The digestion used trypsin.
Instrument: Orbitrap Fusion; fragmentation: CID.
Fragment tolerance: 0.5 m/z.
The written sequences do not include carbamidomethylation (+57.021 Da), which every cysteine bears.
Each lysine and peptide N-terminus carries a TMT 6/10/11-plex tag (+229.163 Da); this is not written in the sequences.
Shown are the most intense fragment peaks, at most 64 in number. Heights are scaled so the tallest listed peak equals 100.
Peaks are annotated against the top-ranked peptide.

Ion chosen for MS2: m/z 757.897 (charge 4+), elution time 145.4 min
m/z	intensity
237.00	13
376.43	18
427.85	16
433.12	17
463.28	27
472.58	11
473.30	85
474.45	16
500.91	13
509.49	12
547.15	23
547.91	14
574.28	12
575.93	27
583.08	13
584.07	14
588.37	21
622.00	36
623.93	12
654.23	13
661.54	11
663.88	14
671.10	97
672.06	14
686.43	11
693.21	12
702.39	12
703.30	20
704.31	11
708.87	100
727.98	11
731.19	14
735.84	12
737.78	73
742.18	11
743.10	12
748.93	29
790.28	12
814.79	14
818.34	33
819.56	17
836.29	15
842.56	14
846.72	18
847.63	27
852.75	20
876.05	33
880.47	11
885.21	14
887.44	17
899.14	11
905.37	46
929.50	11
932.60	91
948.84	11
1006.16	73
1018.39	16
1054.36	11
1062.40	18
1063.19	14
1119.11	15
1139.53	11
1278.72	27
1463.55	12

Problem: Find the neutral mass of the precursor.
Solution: 3027.559 Da. Working: subtract the proton mass 1.00728 from the m/z, then multiply by 4.

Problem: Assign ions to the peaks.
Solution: 473.30 is y2, 588.37 is y3, 703.30 is y4, 818.34 is y5, 905.37 is y6, 1018.39 is y7, 427.85 is b5 2+, 463.28 is b6 2+, 575.93 is b9 2+, 847.63 is b14 2+, 876.05 is b15 2+, 932.60 is b16 2+, 1006.16 is b17 2+, 1062.40 is b18 2+, 887.44 is y6-H2O, 1278.72 is y9 or b22 2+, 474.45 is y2 M+1, 704.31 is y4 M+1

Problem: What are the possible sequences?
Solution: ERIPEAPAGPPSDFGLFLSDDDPK
Posterior probability: 99%
Not ruled out: none

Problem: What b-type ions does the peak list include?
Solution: b5, b6, b9, b14, b15, b16, b17 and b18.

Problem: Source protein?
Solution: Talin-1 (TLN1, Q9Y490), residues 34 to 57.

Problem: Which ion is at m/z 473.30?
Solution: The peak at m/z 473.30 comes from y2, that is, the last 2 residues (PK), charge 1+.

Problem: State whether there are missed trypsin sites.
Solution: Count: 1. Location: after R2.